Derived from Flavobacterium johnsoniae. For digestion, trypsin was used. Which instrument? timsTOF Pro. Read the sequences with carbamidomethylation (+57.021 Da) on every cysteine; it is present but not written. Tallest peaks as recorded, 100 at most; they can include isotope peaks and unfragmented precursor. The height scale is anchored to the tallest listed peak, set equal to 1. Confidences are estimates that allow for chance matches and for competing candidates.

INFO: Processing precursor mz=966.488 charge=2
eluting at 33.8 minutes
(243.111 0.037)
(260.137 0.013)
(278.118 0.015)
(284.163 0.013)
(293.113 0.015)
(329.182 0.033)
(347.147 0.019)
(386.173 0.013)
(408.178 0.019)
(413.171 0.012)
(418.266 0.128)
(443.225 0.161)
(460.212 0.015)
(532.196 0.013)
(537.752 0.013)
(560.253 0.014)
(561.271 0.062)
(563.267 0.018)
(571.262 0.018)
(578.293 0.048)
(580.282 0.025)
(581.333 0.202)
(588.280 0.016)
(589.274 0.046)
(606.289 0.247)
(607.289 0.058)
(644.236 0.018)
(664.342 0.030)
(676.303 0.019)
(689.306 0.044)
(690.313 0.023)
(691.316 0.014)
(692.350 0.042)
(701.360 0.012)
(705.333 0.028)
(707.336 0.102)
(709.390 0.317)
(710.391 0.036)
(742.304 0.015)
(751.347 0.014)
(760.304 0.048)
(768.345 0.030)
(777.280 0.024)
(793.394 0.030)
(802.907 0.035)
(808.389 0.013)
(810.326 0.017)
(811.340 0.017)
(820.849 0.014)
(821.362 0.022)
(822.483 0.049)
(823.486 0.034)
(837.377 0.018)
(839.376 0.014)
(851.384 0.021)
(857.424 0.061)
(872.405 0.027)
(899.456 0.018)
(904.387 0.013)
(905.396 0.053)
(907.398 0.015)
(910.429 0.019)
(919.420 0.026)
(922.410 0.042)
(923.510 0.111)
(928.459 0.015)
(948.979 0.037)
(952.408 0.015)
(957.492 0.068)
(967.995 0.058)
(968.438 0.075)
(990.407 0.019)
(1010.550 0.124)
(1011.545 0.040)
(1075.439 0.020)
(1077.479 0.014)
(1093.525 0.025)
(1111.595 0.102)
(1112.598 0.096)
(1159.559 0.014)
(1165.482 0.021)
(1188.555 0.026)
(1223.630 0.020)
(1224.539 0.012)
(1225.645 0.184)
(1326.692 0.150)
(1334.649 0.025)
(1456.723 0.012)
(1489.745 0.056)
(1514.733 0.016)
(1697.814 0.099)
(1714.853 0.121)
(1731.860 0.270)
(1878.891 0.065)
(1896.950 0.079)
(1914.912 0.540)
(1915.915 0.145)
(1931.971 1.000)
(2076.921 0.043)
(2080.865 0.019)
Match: SLQNYTNTSTIQYGLTK
Estimated confidence: almost certain, 99%
Molecular formula: C84H134N22O30
Matched intensity: 63%
Observed mass: 1930.961 Da
Cleavage: one end was not made by the enzyme
Order not fixed by the main ion series: S1-L2, G14-K17
Peak identities: 418.266 is y_4, 581.333 is y_5 +Y, 709.390 is y_6 +Q, 822.483 is y_7 +I, 923.510 is y_8 +T, 1010.550 is y_9 +S, 1111.595 is y_10 +T, 1225.645 is y_11 +N, 1326.692 is y_12 +T, 1489.745 is y_13 +Y, 1731.860 is y_15 +QN, 329.182 is b_3 +SLQ, 443.225 is b_4 +N, 606.289 is b_5 +Y, 707.336 is b_6 +T, 1514.733 is b_13, 692.350 is y_6-NH3, 793.394 is y_14-H2O(2+), 1714.853 is y_15-NH3, 857.424 is y_15-H2O(2+), 588.280 is b_5-H2O, 905.396 is b_8-NH3, 578.293 is a_5, 957.492 is precursor-H2O(2+), 1931.971 is precursor, 243.111 is internal QN, 607.289 is b_5 13C, 710.391 is y_6 13C, 823.486 is y_7 13C, 1011.545 is y_9 13C, 1112.598 is y_10 13C